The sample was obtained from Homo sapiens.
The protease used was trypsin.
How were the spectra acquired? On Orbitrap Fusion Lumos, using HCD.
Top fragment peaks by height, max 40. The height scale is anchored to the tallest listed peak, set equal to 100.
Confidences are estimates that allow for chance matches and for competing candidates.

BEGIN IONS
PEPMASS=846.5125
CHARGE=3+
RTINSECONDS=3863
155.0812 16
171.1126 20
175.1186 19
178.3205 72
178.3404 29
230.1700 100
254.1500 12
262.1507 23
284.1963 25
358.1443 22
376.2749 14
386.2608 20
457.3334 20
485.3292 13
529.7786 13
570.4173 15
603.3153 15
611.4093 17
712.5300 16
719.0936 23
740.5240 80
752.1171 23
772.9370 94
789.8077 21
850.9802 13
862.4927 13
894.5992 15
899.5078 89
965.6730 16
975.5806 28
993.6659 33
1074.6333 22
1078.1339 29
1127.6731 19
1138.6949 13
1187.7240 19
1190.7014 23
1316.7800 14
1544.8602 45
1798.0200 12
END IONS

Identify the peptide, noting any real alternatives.
VAIVK[TMT6plex]PGVPMEIVLNK[TMT6plex]ESR - near certain

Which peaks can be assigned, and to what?
155.0812 is PG internal, 171.1126 is b2, 175.1186 is y1, 230.1700 is intact tag, 254.1500 is PGV internal, 262.1507 is y2, 284.1963 is b3, 358.1443 is PME internal, 457.3334 is VK[TMT6plex] internal, 570.4173 is IVK[TMT6plex] internal, 611.4093 is VK[TMT6plex]PG internal, 712.5300 is a5, 740.5240 is b5, 752.1171 is y16+++, 772.9370 is y11++, 789.8077 is y17+++, 850.9802 is y13++, 862.4927 is y5, 894.5992 is b7, 899.5078 is y14++, 965.6730 is a8, 975.5806 is y6, 993.6659 is b8, 1078.1339 is y15++, 1127.6731 is y16++, 1138.6949 is b17++, 1187.7240 is y8, 1316.7800 is y9, 1544.8602 is y11, 1798.0200 is y14